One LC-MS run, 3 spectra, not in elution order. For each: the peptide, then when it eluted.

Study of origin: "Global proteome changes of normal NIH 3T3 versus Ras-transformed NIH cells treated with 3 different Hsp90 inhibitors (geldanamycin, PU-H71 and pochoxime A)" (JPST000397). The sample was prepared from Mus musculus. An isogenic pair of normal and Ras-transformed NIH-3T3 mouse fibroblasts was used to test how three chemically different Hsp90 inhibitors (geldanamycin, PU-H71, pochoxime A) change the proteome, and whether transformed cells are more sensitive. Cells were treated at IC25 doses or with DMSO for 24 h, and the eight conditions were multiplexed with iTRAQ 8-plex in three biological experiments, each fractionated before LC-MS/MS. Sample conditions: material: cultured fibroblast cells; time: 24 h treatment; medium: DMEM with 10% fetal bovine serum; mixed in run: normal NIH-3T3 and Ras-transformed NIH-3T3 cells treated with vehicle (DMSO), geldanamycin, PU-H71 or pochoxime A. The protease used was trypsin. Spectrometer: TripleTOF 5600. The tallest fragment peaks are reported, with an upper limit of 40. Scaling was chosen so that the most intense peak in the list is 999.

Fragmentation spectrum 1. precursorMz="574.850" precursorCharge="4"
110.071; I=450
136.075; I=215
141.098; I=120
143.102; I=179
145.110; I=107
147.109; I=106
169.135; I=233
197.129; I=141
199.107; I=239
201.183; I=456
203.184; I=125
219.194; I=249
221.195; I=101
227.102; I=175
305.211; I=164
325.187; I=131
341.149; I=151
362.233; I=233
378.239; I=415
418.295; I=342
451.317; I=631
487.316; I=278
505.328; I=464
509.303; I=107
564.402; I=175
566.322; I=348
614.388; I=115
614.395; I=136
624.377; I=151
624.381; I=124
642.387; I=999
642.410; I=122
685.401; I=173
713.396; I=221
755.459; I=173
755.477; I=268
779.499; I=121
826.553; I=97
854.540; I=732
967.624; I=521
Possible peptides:
- [iTRAQ8plex]-ISHLVLPVQPENTLK[iTRAQ8plex], confident
Peak labels: 451.317 is y1+, 564.402 is y2+, 779.499 is y4+, 418.295 is b1+, 505.328 is b2+, 642.387 is b3+, 755.477 is b4+, 378.239 is b4++, 854.540 is b5+, 967.624 is b6+, 487.316 is b2-H2O+, 624.377 is b3-H2O+, 614.395 is a3+, 169.135 is internal-PV-CO, 197.129 is internal-PV, 199.107 is internal-PE-CO, 227.102 is internal-PE, 325.187 is internal-PVQ, 110.071 is immonium H, 305.211 is whole tag
RT: 36.7 min

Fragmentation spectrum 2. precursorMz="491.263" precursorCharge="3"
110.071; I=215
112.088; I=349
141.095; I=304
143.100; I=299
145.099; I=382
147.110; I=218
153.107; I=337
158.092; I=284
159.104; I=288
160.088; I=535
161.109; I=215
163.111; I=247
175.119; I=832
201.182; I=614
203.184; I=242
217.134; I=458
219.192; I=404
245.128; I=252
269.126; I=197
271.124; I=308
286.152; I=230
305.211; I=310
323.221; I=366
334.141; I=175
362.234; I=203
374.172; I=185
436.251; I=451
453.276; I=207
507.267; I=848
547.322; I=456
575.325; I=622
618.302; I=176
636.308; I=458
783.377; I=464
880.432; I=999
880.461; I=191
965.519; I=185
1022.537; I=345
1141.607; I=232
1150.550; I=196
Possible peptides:
- [iTRAQ8plex]-MRPFEGFQR, confident
Peak labels: 175.119 is y1+, 507.267 is y4+, 636.308 is y5+, 783.377 is y6+, 880.432 is y7+, 436.251 is b1+, 965.519 is b5+, 1022.537 is b6+, 158.092 is y1-NH3+, 286.152 is y2-NH3+, 618.302 is y5-H2O+, 575.325 is b2-NH3+, 217.134 is internal-PF-CO, 245.128 is internal-PF, 334.141 is internal-FEG, 374.172 is internal-PFE, 112.088 is immonium R-NH3, 305.211 is whole tag
RT: 25.7 min

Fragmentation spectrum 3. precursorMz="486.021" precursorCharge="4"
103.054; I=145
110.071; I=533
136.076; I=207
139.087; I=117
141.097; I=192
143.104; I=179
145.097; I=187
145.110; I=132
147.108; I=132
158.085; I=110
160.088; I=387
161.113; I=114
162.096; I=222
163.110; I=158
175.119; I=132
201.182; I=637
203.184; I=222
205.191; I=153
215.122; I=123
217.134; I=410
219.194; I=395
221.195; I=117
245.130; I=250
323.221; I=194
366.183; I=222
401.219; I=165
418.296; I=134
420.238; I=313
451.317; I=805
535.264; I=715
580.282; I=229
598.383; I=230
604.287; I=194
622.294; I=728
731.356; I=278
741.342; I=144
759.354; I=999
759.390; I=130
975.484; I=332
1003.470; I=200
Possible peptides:
- [iTRAQ8plex]-DDSHPFVGLAFK[iTRAQ8plex], confident
Peak labels: 451.317 is y1+, 598.383 is y2+, 420.238 is b1+, 535.264 is b2+, 622.294 is b3+, 759.354 is b4+, 1003.470 is b6+, 580.282 is b8++, 604.287 is b3-H2O+, 741.342 is b4-H2O+, 731.356 is a4+, 975.484 is a6+, 401.219 is internal-PFVG, 110.071 is immonium H
RT: 34.1 min